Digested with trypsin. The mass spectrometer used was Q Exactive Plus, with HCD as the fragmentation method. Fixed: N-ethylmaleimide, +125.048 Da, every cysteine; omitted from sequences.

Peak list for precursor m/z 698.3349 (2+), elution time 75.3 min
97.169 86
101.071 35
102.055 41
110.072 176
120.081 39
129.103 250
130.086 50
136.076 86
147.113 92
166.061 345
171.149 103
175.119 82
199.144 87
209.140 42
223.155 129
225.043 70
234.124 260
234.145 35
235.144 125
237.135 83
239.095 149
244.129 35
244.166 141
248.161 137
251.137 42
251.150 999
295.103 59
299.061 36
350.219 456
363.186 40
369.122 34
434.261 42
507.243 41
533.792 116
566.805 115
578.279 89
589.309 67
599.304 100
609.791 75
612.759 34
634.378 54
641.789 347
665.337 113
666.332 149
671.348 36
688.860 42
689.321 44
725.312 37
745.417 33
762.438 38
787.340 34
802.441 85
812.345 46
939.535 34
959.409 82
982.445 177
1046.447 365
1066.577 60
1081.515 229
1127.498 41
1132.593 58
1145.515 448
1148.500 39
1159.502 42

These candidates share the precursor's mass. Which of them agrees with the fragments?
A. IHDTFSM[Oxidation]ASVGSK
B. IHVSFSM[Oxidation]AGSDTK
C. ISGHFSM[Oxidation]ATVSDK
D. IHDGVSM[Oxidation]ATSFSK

The answer is B, IHVSFSM[Oxidation]AGSDTK. b and y ions that find a matching peak: 5 for A, 15 for B, 2 for C and 5 for D.

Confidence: 0.99
Annotated peaks: {"110.072": "imm(H)", "120.081": "imm(F)", "129.103": "y1-H2O", "130.086": "y1-NH3", "147.113": "y1", "209.140": "internal HV-CO", "223.155": "a2", "237.135": "internal HV", "248.161": "y2", "251.150": "b2", "350.219": "b3", "363.186": "y3", "507.243": "y5", "578.279": "y6", "609.791": "y12-CH4SO²⁺", "641.789": "y12²⁺", "666.332": "prec-CH4SO²⁺", "671.348": "b6", "689.321": "prec-H2O²⁺", "725.312": "y7", "812.345": "y8", "959.409": "y9", "982.445": "y10-CH4SO", "1046.447": "y10", "1081.515": "y11-CH4SO", "1127.498": "y11-H2O", "1145.515": "y11", "1148.500": "b11"}